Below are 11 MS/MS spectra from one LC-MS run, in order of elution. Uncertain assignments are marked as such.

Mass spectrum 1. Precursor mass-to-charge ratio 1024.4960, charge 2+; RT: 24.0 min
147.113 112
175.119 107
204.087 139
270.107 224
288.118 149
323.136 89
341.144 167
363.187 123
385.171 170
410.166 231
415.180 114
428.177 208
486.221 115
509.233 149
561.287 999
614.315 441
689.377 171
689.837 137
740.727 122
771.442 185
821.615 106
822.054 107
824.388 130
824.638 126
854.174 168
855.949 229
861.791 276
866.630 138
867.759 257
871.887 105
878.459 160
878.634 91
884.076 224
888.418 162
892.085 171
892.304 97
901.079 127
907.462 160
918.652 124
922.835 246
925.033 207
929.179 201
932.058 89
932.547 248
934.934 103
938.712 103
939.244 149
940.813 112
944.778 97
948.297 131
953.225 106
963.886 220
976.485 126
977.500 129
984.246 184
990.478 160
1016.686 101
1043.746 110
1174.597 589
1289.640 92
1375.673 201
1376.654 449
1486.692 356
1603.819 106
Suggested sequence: EASASVQSNPTGETKPTTDK
Conf.: 0.90
Interpreted peaks: 147.11 [y1] | 270.11 [b3-H2O] | 288.12 [b3] | 341.14 [b4-H2O] | 363.19 [y3] | 385.17 [internal PTGE] | 415.18 [internal PTTD] | 428.18 [b5-H2O] | 486.22 [internal PTGET] | 561.29 [y5] | 614.32 [internal PTGETK] | 689.38 [y6] | 976.49 [y9] | 1174.60 [y11] | 1375.67 [y13] | 1486.69 [y14-NH3]

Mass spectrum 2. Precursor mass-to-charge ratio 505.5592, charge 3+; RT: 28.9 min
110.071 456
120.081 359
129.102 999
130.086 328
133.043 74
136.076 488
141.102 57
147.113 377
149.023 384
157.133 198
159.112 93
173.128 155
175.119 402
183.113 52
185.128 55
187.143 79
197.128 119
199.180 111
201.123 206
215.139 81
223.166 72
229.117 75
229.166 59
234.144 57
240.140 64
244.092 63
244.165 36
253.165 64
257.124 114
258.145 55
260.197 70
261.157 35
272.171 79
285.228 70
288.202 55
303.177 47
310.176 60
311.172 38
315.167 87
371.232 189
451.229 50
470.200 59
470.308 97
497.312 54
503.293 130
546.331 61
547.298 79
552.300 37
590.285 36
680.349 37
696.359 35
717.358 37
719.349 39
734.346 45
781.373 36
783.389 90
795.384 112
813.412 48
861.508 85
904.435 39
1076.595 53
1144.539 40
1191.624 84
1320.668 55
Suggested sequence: ALDAC(cam)HSMGIM(ox)HR
Conf.: 0.50
Other contenders: ALDAC(cam)HSM(ox)GIMHR (confidence 0.35)
The peaks do not settle the modification site.
Interpreted peaks (best match): 110.07 [immonium H] | 133.04 [immonium C(cam)] | 157.13 [a2] | 175.12 [y1] | 185.13 [b2] | 315.17 [y5++] | 696.36 [y6-CH4SO] | 783.39 [y7-CH4SO]

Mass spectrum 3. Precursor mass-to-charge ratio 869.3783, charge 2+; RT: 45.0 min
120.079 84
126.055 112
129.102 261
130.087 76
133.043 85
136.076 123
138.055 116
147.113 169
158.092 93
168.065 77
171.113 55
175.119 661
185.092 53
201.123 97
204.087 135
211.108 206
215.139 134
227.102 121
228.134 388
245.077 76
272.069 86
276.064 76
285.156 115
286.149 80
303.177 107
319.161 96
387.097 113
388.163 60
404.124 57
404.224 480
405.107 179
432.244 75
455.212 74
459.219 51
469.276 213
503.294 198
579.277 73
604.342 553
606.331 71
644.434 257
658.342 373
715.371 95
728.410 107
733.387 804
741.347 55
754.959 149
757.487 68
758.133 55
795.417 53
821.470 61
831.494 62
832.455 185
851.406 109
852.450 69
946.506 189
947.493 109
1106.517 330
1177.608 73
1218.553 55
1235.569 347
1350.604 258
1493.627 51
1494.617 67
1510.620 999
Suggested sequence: VQC(cam)DEC(cam)NVETVTQR
Conf.: 0.99
Interpreted peaks: 133.04 [immonium C(cam)] | 158.09 [y1-NH3] | 175.12 [y1] | 201.12 [internal TV] | 211.11 [b2-NH3] | 228.13 [b2] | 245.08 [internal DE] | 276.06 [internal C(cam)D] | 286.15 [y2-NH3] | 303.18 [y2] | 387.10 [internal C(cam)DE-H2O] | 388.16 [b3] | 404.12 [internal QC(cam)D] | 404.22 [y3] | 405.11 [internal C(cam)DE] | 503.29 [y4] | 604.34 [y5] | 715.37 [y6-H2O] | 733.39 [y6] | 832.46 [y7] | 946.51 [y8] | 1106.52 [y9] | 1218.55 [y10-NH3] | 1235.57 [y10] | 1350.60 [y11] | 1510.62 [y12]

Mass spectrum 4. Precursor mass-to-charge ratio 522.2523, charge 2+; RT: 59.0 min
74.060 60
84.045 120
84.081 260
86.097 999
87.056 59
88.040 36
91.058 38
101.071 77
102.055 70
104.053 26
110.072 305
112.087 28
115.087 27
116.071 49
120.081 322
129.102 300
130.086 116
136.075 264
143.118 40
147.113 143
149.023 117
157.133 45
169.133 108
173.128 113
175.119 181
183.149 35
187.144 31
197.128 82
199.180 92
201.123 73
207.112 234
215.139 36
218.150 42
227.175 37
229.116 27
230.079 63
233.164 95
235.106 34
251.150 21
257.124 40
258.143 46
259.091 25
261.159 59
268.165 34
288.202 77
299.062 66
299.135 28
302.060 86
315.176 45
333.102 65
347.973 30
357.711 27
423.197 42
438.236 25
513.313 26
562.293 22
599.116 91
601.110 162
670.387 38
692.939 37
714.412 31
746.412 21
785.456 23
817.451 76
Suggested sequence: SFEELYQK
Conf.: 0.85
Interpreted peaks: 84.05 [immonium E-H2O] | 84.08 [immonium K-NH3] | 86.10 [immonium L/I] | 101.07 [immonium Q] | 102.06 [immonium E] | 120.08 [immonium F] | 129.10 [y1-H2O] | 130.09 [y1-NH3] | 136.08 [immonium Y] | 147.11 [y1] | 207.11 [a2] | 235.11 [b2] | 258.14 [y2-NH3] | 438.24 [y3]

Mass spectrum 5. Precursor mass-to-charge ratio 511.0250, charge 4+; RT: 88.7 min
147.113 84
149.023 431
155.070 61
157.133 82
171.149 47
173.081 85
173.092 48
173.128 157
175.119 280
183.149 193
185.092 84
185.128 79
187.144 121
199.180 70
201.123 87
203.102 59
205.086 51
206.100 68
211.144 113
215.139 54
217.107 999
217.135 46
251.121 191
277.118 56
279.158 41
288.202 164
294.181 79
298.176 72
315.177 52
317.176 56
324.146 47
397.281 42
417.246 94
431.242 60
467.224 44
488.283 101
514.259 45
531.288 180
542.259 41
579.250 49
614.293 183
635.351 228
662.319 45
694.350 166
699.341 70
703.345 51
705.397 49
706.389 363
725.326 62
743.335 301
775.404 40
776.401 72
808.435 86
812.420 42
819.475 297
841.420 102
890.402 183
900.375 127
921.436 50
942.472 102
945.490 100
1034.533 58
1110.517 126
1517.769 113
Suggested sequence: IAEPLLTDDKHLTYHFK
Conf.: 0.90
Interpreted peaks: 147.11 [y1] | 157.13 [a2] | 185.13 [b2] | 294.18 [y2] | 431.24 [y3] | 808.44 [y6] | 945.49 [y7] | 1517.77 [y12]

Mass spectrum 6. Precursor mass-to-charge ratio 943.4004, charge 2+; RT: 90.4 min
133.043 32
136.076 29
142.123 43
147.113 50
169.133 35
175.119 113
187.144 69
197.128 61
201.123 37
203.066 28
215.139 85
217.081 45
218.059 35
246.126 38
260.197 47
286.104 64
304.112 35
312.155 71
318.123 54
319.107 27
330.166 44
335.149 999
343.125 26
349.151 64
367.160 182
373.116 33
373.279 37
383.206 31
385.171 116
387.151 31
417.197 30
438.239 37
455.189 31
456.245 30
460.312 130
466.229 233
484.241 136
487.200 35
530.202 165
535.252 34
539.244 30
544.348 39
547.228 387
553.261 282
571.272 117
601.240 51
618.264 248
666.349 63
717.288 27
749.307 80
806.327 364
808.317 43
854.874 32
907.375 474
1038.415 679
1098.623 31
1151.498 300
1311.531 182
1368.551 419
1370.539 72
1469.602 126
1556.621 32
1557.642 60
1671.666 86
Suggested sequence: LTDSTGC(cam)IMTGMAPDC(cam)R
Conf.: 0.99
Interpreted peaks: 133.04 [immonium C(cam)] | 175.12 [y1] | 187.14 [a2] | 197.13 [b2-H2O] | 203.07 [internal DS] | 215.14 [b2] | 217.08 [internal TD] | 218.06 [internal GC(cam)] | 286.10 [internal TDS-H2O] | 304.11 [internal TDS] | 312.16 [b3-H2O] | 318.12 [y2-NH3] | 319.11 [internal TGC(cam)] | 330.17 [b3] | 335.15 [y2] | 373.12 [internal PDC(cam)] | 417.20 [b4] | 530.20 [y4-NH3] | 547.23 [y4] | 601.24 [y5-NH3] | 618.26 [y5] | 717.29 [b7-H2O] | 749.31 [y6] | 806.33 [y7] | 907.38 [y8] | 1038.42 [y9] | 1151.50 [y10] | 1311.53 [y11] | 1368.55 [y12] | 1469.60 [y13] | 1556.62 [y14] | 1671.67 [y15]

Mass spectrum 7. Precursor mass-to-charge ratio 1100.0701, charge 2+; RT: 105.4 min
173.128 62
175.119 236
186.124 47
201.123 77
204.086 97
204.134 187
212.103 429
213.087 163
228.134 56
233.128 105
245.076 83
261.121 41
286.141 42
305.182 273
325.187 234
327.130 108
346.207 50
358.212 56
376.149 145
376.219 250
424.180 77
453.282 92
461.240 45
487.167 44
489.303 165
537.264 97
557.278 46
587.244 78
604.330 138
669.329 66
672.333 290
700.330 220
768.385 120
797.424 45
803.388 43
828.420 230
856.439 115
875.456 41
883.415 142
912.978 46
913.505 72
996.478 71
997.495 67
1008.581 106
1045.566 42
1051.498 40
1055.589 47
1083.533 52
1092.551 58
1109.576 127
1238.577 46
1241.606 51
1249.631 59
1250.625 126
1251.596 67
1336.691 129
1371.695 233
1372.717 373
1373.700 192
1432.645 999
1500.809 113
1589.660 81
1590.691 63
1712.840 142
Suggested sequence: YPDPNIKPNDTIQVDIATGK
Conf.: 0.99
Interpreted peaks: 186.12 [y2-H2O] | 204.13 [y2] | 233.13 [a2] | 261.12 [b2] | 305.18 [y3] | 325.19 [internal PNI] | 327.13 [internal DPN] | 358.21 [y4-H2O] | 376.15 [b3] | 376.22 [y4] | 424.18 [internal PDPN] | 453.28 [internal PNIK] | 489.30 [y5] | 537.26 [internal PDPNI] | 587.24 [b5] | 604.33 [y6] | 672.33 [a6] | 700.33 [b6] | 828.42 [b7] | 1238.58 [b11-NH3] | 1371.70 [y13]

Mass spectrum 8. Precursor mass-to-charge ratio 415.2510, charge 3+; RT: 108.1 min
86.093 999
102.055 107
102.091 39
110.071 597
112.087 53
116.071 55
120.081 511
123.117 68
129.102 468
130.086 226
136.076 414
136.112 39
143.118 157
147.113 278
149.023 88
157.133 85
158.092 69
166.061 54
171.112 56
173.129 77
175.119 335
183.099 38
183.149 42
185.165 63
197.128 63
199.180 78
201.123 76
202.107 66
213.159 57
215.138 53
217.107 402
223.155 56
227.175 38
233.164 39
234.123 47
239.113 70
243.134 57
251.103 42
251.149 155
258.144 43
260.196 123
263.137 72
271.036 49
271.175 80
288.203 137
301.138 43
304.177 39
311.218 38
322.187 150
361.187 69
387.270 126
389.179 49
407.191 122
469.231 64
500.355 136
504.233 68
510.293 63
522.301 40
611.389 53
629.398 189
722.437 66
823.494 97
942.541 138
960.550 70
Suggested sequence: VALHTVLSYLK
Conf.: 0.99
Interpreted peaks: 110.07 [immonium H] | 129.10 [y1-H2O] | 130.09 [y1-NH3] | 136.08 [immonium Y] | 143.12 [a2] | 147.11 [y1] | 171.11 [b2] | 260.20 [y2] | 322.19 [internal ALH] | 510.29 [y4] | 522.30 [b5] | 722.44 [y6] | 823.49 [y7] | 942.54 [y8-H2O] | 960.55 [y8]

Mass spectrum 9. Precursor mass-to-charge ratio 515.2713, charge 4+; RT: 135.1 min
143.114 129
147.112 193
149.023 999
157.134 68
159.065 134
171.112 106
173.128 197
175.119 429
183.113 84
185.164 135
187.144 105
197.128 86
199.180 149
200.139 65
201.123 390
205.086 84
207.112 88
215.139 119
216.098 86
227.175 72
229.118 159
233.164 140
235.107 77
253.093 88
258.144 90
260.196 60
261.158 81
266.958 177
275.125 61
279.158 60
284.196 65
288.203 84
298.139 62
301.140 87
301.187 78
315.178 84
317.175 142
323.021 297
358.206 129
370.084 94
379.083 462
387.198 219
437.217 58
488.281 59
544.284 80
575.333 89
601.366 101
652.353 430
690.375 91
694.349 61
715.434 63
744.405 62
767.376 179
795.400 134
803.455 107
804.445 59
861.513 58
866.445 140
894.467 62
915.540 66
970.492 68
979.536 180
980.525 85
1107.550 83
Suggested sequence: IDSFVM(ox)SLGILVDHKPDR
Conf.: 0.90
Interpreted peaks: 175.12 [y1] | 201.12 [a2] | 229.12 [b2] | 258.14 [internal SLG] | 284.20 [internal LGI] | 298.14 [b3-H2O] | 387.20 [y3] | 544.28 [b5-H2O] | 652.35 [y5] | 767.38 [y6] | 866.45 [y7] | 979.54 [y8]

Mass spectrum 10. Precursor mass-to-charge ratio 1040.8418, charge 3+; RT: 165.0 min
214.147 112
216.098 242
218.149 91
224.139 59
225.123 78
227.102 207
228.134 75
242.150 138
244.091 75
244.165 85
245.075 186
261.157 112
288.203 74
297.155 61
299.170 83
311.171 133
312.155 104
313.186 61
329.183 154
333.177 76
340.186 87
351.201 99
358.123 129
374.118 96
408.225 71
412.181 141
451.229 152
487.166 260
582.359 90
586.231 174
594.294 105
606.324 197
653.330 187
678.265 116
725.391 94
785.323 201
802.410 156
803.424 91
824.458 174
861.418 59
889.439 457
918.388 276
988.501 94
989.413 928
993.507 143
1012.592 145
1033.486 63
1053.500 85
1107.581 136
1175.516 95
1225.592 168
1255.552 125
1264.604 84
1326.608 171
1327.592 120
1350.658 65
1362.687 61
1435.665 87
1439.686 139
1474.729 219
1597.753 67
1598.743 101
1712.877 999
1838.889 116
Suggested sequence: QLSQVDPQADSLLQSAIASDKSDEWFNK
Conf.: 0.90
Interpreted peaks: 224.14 [b2-H2O] | 225.12 [b2-NH3] | 242.15 [b2] | 261.16 [y2] | 297.16 [internal PQA] | 311.17 [b3-H2O] | 312.16 [b3-NH3] | 329.18 [b3] | 408.23 [y3] | 412.18 [internal DPQA] | 653.33 [b6-H2O] | 1053.50 [y8] | 1225.59 [y22++] | 1255.55 [y10] | 1264.60 [b12-H2O] | 1326.61 [y11] | 1439.69 [y12] | 1597.75 [y14] | 1598.74 [y14 iso1] | 1838.89 [y16]

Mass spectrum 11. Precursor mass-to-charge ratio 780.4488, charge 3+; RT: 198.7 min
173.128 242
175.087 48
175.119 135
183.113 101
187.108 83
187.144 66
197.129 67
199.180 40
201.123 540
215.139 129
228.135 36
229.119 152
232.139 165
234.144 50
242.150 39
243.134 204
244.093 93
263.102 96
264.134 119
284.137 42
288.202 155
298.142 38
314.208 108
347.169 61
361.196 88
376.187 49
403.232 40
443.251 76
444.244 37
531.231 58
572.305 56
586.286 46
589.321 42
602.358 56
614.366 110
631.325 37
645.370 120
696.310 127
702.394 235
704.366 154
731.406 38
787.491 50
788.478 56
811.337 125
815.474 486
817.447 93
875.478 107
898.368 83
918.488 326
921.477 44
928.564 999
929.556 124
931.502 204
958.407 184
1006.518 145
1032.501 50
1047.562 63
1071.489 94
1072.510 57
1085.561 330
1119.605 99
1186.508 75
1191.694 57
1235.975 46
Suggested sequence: (pyro)-QLLGIHGLLPPSVLTLDQQVSK
Conf.: 0.90
Interpreted peaks: 197.13 [a2] | 234.14 [y2] | 314.21 [internal VLT] | 443.25 [internal LTLD] | 444.24 [y4-NH3] | 572.31 [y5-NH3] | 589.32 [y5] | 645.37 [b6] | 702.39 [b7] | 704.37 [y6] | 815.47 [b8] | 817.45 [y7] | 918.49 [y8] | 928.56 [b9] | 1191.69 [b12-H2O]

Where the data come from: Sample species: Schistosoma mansoni. Sample details: material: male posterior third (back end); time: adult, 45 days after mouse infection; sex: male. Proteins were cut into peptides with trypsin.